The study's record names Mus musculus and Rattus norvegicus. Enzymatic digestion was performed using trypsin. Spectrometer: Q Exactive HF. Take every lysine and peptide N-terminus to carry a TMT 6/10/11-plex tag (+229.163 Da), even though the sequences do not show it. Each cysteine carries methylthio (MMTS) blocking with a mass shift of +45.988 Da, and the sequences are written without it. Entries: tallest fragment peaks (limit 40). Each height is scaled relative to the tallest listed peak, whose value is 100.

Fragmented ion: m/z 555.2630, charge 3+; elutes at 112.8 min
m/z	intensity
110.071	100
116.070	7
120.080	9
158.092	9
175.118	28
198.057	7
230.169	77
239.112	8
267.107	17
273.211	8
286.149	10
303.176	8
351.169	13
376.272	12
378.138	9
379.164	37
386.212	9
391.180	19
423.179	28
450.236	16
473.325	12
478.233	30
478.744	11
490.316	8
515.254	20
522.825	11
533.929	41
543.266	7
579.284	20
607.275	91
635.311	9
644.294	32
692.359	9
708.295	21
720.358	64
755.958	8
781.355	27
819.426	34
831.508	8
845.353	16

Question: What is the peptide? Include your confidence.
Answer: CVELVHEEM(+15.99)QR
Match confidence: confident

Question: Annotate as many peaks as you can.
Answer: imm(H) = 110.07 | y1-17 = 158.09 | y1 = 175.12 | whole tag = 230.17 | int. HE-28 = 239.11 | int. HE = 267.11 | y2-17 = 286.15 | y2 = 303.18 | a1 = 351.17 | b1 = 379.16 | y3-64 = 386.21 | y6-64(2+) = 391.18 | y6(2+) = 423.18 | a2 = 450.24 | b2 = 478.23 | b6(2+) = 478.74 | y4-64 = 515.25 | prec-64(3+) = 533.93 | b7(2+) = 543.27 | a3 = 579.28 | b3 = 607.28 | y5-64 = 644.29 | a4 = 692.36 | y5 = 708.30 | b4 = 720.36 | y6-64 = 781.36 | b5 = 819.43 | y6 = 845.35